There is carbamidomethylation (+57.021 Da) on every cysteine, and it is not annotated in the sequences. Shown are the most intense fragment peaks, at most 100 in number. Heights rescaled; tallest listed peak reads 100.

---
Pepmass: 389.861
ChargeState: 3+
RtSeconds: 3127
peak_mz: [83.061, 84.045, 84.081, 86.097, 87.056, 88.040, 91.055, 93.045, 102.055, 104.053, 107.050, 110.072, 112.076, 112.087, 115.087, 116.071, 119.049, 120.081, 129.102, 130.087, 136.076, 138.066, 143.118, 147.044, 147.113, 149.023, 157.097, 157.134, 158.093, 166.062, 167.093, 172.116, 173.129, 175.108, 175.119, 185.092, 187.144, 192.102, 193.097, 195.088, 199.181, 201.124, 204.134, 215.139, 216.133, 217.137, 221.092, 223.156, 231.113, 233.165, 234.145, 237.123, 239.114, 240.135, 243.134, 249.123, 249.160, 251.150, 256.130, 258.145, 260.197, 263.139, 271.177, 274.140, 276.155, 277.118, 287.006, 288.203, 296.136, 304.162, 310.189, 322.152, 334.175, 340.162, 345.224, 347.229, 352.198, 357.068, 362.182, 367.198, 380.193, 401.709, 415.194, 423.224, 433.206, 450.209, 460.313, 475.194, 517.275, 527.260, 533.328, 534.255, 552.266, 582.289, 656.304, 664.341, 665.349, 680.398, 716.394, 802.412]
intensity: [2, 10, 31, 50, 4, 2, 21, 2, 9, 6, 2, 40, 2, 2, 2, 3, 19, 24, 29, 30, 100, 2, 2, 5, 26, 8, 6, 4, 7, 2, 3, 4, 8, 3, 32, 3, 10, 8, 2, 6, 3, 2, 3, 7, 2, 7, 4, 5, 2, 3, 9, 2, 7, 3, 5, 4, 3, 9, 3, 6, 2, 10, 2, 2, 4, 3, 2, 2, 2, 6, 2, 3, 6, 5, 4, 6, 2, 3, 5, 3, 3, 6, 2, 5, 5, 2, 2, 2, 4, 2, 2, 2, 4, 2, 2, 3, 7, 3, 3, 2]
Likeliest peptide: YTTHLEFEK - 0.99
Mods: none
Molecular formula: C54H78N12O17
Share of listed intensity explained: 60%
Bonds covered: 6 of 8
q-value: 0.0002
Residues the ladder does not order: Y1-T3
Peak labels: 84.045 -> imm E-H2O, 84.081 -> imm K-NH3, 86.097 -> imm L/I, 102.055 -> imm E, 110.072 -> imm H, 120.081 -> imm F, 129.102 -> y1-H2O+, 130.087 -> y1-NH3+, 136.076 -> imm Y, 147.113 -> y1+, 215.139 -> int. LE-CO, 223.156 -> int. HL-CO, 237.123 -> a2+, 239.114 -> int. TH, 243.134 -> int. LE, 249.123 -> int. EF-CO, 251.150 -> int. HL, 258.145 -> y2-H2O+, 276.155 -> y2+, 277.118 -> int. EF, 322.152 -> int. TTH-H2O, 340.162 -> int. TTH, 352.198 -> int. THL, 362.182 -> int. HLE-H2O, 380.193 -> int. HLE, 401.709 -> y6++, 423.224 -> y3+, 527.260 -> int. HLEF, 534.255 -> y4-H2O+, 552.266 -> y4+, 665.349 -> y5+, 802.412 -> y6+

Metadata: The specimen is from Staphylococcus aureus. Sample conditions: strain: SA191REV (sequence type 239); material: cells; medium: LB. The proteins had been digested by trypsin. Instrument = Q Exactive HF.